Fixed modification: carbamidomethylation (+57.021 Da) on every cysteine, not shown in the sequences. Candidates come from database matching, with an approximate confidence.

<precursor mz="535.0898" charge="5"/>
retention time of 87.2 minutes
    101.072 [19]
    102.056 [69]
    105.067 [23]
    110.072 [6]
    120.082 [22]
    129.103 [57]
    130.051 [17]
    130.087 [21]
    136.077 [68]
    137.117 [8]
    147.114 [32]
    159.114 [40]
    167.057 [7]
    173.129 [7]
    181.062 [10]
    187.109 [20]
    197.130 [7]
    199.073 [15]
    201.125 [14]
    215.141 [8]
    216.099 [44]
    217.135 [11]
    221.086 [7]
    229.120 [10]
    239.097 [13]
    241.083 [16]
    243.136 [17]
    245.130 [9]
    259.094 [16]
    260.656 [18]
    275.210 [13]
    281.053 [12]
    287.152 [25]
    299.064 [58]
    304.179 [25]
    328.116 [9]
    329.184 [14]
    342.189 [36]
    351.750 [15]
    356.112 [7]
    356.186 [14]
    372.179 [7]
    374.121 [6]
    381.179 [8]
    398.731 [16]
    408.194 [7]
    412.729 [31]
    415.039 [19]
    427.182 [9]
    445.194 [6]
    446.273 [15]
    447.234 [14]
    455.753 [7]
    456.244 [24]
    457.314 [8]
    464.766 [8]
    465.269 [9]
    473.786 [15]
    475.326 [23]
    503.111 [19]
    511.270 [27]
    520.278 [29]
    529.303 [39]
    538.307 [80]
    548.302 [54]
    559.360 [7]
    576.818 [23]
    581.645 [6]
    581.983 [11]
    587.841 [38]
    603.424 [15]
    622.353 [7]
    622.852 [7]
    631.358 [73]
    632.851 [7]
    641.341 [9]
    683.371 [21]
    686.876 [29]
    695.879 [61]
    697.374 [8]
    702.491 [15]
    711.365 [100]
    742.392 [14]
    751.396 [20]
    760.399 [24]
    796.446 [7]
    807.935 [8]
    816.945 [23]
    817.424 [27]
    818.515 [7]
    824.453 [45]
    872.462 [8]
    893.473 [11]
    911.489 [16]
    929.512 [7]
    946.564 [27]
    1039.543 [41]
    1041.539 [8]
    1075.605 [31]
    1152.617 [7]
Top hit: FRPFYLSQLEESVEEDVKSLKK
ID confidence: near certain
Competing matches: none in contention
Monoisotopic mass: 2670.3905 Da; Mass error: +8.3 ppm; Bond coverage: 17 of 21; Organism: Homo sapiens; Precursor neutral mass: 2670.413 Da
Peak annotations:
711.365 b5
538.307 y9++
631.358 y11++
102.056 imm(E)
136.077 imm(Y)
695.879 y12++
129.103 y1-H2O
548.302 b4
824.453 b6
216.099 int. SQ
1039.543 b8
159.114 y4+++
529.303 y9-H2O++
587.841 y10++
147.114 y1
412.729 b6++
1075.605 y9
686.876 y12-H2O++
520.278 b8++
511.270 b8-H2O++
946.564 y8
287.152 b2-NH3
304.179 b2
456.244 b7++
760.399 y13++
475.326 y4
576.818 b9++
816.945 y14++
120.082 imm(F)
130.087 y1-NH3
683.371 a5
751.396 y13-H2O++
187.109 int. SV
101.072 imm(Q)
243.136 int. LE
911.489 b7
259.094 int. EE
241.083 int. EE-H2O
702.491 y6
603.424 y5
473.786 y8++
351.750 y6++
201.125 int. LS
329.184 int. LSQ
356.186 b5++
275.210 y2
893.473 b7-H2O
217.135 int. PF-CO
229.120 int. VE
641.341 b10++
465.269 y8-NH3++
245.130 int. PF
215.141 int. LE-CO
807.935 y14-H2O++
872.462 y15-NH3++
457.314 y4-H2O
173.129 int. LS-CO
408.194 int. PFY
372.179 int. LEE
1152.617 b9
622.852 y11-H2O++ isotope
622.353 y11-H2O++
356.112 int. EED-H2O
445.194 int. EESV
374.121 int. EED

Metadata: Source organism: Homo sapiens. Sample conditions: extract: whole proteome; method: triplex SILAC (light/medium/heavy), basic reversed-phase fractionation, Q Exactive; silac mix: light DMSO, medium lenalidomide 1 uM, heavy lenalidomide 10 uM; fraction: 17. Protein cleavage by trypsin. Dissociation method: HCD.